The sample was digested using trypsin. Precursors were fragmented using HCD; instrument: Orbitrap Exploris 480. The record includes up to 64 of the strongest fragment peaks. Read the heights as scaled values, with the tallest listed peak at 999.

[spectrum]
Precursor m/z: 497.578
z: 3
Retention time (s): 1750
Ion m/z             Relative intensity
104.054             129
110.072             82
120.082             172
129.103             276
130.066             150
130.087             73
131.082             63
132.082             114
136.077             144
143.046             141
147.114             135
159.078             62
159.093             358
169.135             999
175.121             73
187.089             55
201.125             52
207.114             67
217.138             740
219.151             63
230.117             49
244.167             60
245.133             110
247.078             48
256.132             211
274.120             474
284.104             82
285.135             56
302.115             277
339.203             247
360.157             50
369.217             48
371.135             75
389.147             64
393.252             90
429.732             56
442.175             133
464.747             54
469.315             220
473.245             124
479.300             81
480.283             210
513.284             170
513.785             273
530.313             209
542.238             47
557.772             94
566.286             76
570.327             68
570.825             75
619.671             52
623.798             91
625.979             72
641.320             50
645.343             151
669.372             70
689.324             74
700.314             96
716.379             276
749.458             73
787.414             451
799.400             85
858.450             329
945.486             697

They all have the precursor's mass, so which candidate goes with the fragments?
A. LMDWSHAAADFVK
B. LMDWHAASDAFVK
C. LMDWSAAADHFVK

Chosen: C (LMDWSAAADHFVK).

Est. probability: 0.99
Assignments:
104.05,imm M
110.07,imm H
120.08,imm F
129.10,y1-H2O+
130.09,y1-NH3+
131.08,internal SA-CO
147.11,y1+
159.08,internal SA
159.09,imm W
217.14,a2+
230.12,internal SAA
245.13,b2+
247.08,internal MD
274.12,internal WS
285.14,internal HF
302.12,internal DW
360.16,b3+
371.14,internal DWS-H2O
389.15,internal DWS
393.25,y3+
429.73,y8++
473.25,y9++
513.28,y4-NH3+
530.31,y4+
557.77,y10-NH3++
566.29,y10++
623.80,y11++
645.34,y5+
689.32,y12++
716.38,y6+
787.41,y7+
858.45,y8+
945.49,y9+